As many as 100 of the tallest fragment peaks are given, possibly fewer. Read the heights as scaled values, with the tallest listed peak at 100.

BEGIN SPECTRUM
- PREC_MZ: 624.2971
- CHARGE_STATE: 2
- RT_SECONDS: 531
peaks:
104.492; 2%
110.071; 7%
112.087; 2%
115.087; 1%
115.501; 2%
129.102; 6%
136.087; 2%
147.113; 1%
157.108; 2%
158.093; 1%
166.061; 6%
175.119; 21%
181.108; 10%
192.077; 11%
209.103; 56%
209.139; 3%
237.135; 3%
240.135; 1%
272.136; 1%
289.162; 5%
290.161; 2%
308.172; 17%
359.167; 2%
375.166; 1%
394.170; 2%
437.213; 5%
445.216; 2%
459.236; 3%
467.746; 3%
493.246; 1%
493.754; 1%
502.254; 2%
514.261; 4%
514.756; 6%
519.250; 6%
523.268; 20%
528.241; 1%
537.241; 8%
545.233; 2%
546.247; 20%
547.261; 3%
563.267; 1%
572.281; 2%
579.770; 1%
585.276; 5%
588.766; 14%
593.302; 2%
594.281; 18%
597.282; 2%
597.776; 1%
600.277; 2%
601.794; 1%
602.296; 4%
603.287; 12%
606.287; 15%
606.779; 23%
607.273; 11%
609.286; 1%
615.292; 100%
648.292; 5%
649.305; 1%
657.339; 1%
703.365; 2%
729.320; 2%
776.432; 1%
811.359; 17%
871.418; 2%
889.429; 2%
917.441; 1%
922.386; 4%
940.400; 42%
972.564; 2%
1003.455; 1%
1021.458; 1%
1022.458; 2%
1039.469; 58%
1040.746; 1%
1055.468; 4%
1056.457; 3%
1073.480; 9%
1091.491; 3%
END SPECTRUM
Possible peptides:
- SDRGERWGER [firm, 99%]
Mods: none; Formula: C50H78N20O18; Calculated mass: 1246.5803 Da; Error: -0.5 ppm; Matched intensity: 31%; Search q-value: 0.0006; Protein's organism: Akkermansia muciniphila; Measured neutral mass: 1246.580 Da
Interpreted peaks: 112.087: R-NH3 immonium, 157.108: y1-H2O, 158.093: y1-NH3, 175.119: y1, 359.167: b3, 445.216: y7++, 514.261: y8-H2O++, 514.756: y8-NH3++, 523.268: y8++, 528.241: b9-H2O++, 537.241: b9++, 545.233: b5, 547.261: y4, 615.292: parent-H2O++, 703.365: y5, 871.418: y7-H2O, 889.429: y7, 1055.468: b9-H2O, 1056.457: b9-NH3, 1073.480: b9

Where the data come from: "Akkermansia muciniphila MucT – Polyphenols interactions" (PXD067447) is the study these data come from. The sample analysed here came from Akkermansia muciniphila ATCC BAA-835. Recorded for this sample: strain: MucT (ATCC BAA-835); material: cells; medium: basal medium; treatment: vehicle control; time: 12 h. Digestion of the proteins employed trypsin. Acquisition details: instrument Orbitrap Exploris 480, fragmentation HCD.